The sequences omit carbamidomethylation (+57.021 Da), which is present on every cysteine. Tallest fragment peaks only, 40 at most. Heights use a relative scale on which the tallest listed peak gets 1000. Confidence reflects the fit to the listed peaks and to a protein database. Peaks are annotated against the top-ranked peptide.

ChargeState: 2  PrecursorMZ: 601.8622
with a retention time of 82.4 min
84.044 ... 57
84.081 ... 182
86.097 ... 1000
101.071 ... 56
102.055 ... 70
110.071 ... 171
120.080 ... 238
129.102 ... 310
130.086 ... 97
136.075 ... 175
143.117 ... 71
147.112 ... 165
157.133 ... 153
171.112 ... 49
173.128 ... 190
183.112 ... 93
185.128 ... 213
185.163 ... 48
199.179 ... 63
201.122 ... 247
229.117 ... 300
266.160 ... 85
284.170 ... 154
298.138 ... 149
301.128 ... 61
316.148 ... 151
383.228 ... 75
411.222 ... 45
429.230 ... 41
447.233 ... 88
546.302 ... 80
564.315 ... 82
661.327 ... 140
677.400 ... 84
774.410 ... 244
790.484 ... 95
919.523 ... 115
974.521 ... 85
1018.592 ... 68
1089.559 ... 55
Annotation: 147.11 is y1 +K; 564.32 is y5; 677.40 is y6 +L; 790.48 is y7 +L; 919.52 is y8 +E; 1018.59 is y9 +V; 185.13 is b2 +LA; 129.10 is y1-H2O; 130.09 is y1-NH3; 546.30 is y5-H2O; 157.13 is a2; 84.04 is imm(E-H2O); 84.08 is imm(K-NH3); 86.10 is imm(L/I); 102.06 is imm(E)
Potential peptides: {"LAVELLAMSKK": "tentative", "IAVELLAMSKK": "tentative"}
The sequence fits with Ile and with Leu.

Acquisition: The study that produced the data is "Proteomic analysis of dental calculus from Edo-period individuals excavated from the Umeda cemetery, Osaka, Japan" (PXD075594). Palaeoproteomic analysis of dental calculus from premodern commoners buried in an urban cemetery, used to identify dietary proteins and assess the accessibility of food items. Calculus from each individual was extracted separately, and EDTA and pellet fractions were analysed by LC-MS/MS alongside bone collagen stable isotope analysis. Recorded for this sample: organism: Homo sapiens; material: dental calculus (archaeological). For digestion, trypsin was used. For these measurements the instrument was Q Exactive Plus and fragmentation was done by HCD.